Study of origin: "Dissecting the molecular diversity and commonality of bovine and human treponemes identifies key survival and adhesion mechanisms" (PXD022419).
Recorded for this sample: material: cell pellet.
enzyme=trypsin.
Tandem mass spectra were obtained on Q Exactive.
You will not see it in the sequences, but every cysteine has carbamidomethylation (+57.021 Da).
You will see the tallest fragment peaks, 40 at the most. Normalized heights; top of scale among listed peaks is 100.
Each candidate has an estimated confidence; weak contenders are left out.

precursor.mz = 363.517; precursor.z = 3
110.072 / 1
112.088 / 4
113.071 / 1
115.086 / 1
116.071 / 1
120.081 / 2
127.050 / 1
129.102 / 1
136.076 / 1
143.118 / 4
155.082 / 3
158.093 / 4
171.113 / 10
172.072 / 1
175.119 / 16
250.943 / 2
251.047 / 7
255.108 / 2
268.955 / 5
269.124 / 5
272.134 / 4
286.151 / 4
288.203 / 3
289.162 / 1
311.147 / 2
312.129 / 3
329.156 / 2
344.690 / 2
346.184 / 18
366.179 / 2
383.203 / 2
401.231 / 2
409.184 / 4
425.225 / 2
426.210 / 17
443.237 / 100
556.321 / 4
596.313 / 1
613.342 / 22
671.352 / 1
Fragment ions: y(1) = 175.119; y(2) = 288.203; y(5) 2+ = 344.690; y(6) 2+ = 401.231; y(1)-NH3 = 158.093; y(5)-NH3 = 671.352; R-NH3 immonium = 112.088
Interpretation: DGDIRDEIR (confidence 90%)
Modified residues: none; Molecular formula: C43H73N15O18; Intensity explained: 12%; Bond coverage: 4 of 8; Protein match: Flagellar hook-associated protein 1 (flgK, A0A0B7GSY7); Neutral mass: 1087.529 Da; Order not shown by the fragments: D1-D3, R5-E7
Probably co-isolated: LGLPGNR [z=2] - b(2) = 171.113; y(2) = 289.162; y(3) = 346.184; y(4) = 443.237; y(5) = 556.321; y(6) = 613.342